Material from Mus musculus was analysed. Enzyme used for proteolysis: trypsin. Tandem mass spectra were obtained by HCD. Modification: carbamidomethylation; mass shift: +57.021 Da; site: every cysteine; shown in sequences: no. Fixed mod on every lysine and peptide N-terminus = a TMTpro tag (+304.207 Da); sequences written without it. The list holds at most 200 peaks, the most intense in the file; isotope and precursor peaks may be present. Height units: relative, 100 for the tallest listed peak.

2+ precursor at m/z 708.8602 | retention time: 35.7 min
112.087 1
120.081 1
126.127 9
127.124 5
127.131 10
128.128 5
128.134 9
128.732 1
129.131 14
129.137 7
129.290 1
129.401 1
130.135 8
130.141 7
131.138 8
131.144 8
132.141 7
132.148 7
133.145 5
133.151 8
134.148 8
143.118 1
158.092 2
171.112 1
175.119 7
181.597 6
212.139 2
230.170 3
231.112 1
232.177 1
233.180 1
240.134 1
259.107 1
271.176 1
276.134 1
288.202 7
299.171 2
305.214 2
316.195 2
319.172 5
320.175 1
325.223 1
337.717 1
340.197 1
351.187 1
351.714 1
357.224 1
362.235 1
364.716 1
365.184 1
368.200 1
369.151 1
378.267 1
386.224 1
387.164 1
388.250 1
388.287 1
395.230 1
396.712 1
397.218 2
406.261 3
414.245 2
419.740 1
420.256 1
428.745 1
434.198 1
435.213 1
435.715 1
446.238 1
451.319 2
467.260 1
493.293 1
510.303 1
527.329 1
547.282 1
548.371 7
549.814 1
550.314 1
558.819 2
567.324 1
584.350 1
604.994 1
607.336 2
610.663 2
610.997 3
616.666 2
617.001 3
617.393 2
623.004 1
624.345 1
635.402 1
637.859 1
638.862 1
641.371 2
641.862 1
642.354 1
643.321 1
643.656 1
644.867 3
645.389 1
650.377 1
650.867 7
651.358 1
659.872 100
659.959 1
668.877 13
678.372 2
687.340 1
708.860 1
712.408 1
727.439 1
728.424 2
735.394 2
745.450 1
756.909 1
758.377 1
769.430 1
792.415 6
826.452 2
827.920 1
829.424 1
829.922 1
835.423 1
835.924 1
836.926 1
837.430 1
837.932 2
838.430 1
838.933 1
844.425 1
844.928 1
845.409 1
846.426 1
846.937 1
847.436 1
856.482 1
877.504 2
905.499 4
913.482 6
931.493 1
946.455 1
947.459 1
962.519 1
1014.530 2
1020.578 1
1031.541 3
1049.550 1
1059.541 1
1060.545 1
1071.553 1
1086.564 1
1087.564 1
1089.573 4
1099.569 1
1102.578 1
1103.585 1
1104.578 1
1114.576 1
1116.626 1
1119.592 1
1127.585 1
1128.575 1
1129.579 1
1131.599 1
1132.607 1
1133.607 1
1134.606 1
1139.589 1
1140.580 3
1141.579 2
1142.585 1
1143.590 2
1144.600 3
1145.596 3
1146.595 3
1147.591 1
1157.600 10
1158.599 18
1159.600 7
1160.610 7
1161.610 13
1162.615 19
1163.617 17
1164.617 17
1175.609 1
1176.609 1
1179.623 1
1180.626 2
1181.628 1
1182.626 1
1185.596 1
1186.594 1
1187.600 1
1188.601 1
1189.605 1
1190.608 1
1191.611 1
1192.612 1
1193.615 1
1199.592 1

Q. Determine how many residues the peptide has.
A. 12 residues long.

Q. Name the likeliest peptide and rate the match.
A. TSGGAGGLGS(ph)LR (confidence 0.99)

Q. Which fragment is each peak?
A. 175.12 = y1 | 288.20 = y2 | 406.26 = b1 | 493.29 = b2 | 607.34 = b4 | 678.37 = b5 | 735.39 = b6 | 792.42 = b7 | 905.50 = b8 | 962.52 = b9 | 158.09 = y1-NH3 | 271.18 = y2-NH3 | 357.22 = y3-H3PO4 | 414.25 = y4-H3PO4 | 527.33 = y5-H3PO4 | 584.35 = y6-H3PO4 | 641.37 = y7-H3PO4 | 712.41 = y8-H3PO4 | 769.43 = y9-H3PO4 | 826.45 = y10-H3PO4 | 913.48 = y11-H3PO4 | 1031.54 = b10-H3PO4 | 378.27 = a1 | 650.38 = a5 | 877.50 = a8 | 659.87 = parent-H3PO4^2 | 708.86 = parent^2 | 143.12 = internal GL-CO | 171.11 = internal GL | 299.17 = internal AGGL | 112.09 = R-NH3 immonium | 305.21 = cleaved tag | 126.13 = reporter | 127.12 = reporter | 127.13 = reporter | 128.13 = reporter | 128.13 = reporter | 129.13 = reporter | 129.14 = reporter | 130.14 = reporter | 130.14 = reporter | 131.14 = reporter | 131.14 = reporter | 132.14 = reporter | 132.15 = reporter | 133.15 = reporter | 133.15 = reporter | 134.15 = reporter

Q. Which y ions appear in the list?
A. y1 and y2.

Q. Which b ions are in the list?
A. b1, b2, b4, b5, b6, b7, b8 and b9.